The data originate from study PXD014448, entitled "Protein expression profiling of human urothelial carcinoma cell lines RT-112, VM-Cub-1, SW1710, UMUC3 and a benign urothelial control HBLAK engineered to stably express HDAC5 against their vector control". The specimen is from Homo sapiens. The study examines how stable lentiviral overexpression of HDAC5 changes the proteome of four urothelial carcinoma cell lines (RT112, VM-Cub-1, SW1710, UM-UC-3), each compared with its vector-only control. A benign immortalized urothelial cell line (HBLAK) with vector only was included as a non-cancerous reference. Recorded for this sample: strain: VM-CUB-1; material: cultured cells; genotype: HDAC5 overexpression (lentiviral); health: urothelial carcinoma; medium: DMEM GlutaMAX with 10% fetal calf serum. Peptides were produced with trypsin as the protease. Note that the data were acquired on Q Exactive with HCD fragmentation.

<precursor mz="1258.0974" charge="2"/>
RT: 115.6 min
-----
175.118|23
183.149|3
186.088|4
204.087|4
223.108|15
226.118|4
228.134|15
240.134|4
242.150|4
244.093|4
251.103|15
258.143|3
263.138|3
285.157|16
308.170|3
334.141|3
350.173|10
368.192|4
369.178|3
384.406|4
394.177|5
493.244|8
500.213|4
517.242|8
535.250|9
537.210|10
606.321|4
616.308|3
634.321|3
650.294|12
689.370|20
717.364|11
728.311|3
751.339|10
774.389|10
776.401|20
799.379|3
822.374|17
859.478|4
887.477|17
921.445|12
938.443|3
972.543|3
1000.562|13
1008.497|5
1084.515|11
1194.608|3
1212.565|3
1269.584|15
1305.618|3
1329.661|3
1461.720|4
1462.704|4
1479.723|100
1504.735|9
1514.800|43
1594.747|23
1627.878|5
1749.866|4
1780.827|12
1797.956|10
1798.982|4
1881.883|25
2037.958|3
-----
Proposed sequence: SYVQGVTWDPLGQYVATLSC(+57.02)DR
Estimated probability: 0.99
PTMs: carbamidomethylation on C20 | Formula: C111H167N29O36S | Theoretical neutral mass: 2514.1849 Da | Matched intensity: 64% | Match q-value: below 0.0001 | Protein's organism: Homo sapiens | Neutral mass: 2514.180 Da | Order taken from the database: S1-Y2, P10-L11, S19-D21
What each peak is: 175.118 y1 | 537.210 y4 | 650.294 y5 | 751.339 y6 | 822.374 y7 | 1084.515 y9 | 1212.565 y10 | 1269.584 y11 | 1479.723 y13 | 1780.827 y15 | 1881.883 y16 | 2037.958 y18 | 251.103 b2 | 350.173 b3 | 535.250 b5 | 634.321 b6 | 921.445 b8 | 1594.747 b14 | 1461.720 y13-18 | 1462.704 y13-17 | 517.242 b5-18 | 616.308 b6-18 | 717.364 b7-18 | 223.108 a2 | 606.321 a6 | 186.088 internal QG | 228.134 internal VQ | 240.134 internal GVT-18 | 258.143 internal GVT | 263.138 internal YV | 285.157 internal VQG | 500.213 internal TWDP